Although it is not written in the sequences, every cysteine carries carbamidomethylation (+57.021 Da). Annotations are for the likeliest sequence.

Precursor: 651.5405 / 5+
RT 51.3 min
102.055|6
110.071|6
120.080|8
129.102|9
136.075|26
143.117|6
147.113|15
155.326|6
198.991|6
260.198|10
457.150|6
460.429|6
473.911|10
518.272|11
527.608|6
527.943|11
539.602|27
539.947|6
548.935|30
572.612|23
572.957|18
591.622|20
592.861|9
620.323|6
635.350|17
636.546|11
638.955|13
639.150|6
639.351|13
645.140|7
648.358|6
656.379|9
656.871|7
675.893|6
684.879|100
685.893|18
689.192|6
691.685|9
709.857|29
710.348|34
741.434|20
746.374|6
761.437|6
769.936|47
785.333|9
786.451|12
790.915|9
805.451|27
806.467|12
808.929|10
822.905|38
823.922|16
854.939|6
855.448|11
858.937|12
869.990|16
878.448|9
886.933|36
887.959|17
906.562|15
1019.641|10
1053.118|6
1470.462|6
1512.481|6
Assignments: 102.055 imm. E, 110.071 imm. H, 120.080 imm. F, 129.102 y1-H2O+, 136.075 imm. Y, 147.113 y1+, 260.198 y2+, 457.150 b4+, 548.935 b15+++, 572.612 b16+++, 591.622 b17+++, 656.379 y10++, 684.879 y11++, 709.857 b13++, 741.434 y12++, 769.936 y13++, 785.333 b7+, 805.451 y14++, 822.905 b15++, 886.933 b17++, 1019.641 y8+
Best candidate: M[+15.9949]GDHLTNLHRLGGPEAGLGEYLFERLTLK
Certainty: 90%
Modifications: oxidation on M1
Elemental formula: C144H229N41O43S
Calculated mass: 3252.6714 Da
Precursor error: -1.6 ppm
Matched intensity: 51%
Bond coverage: 11 of 28
Precursor neutral mass: 3252.666 Da
Order not fixed by the main ion series: M1-H4, L5-N7, L8-G13, P14-E15, E20-Y21, L22-T27

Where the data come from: Source species: Homo sapiens. Enzyme: trypsin. The fragments were produced by HCD.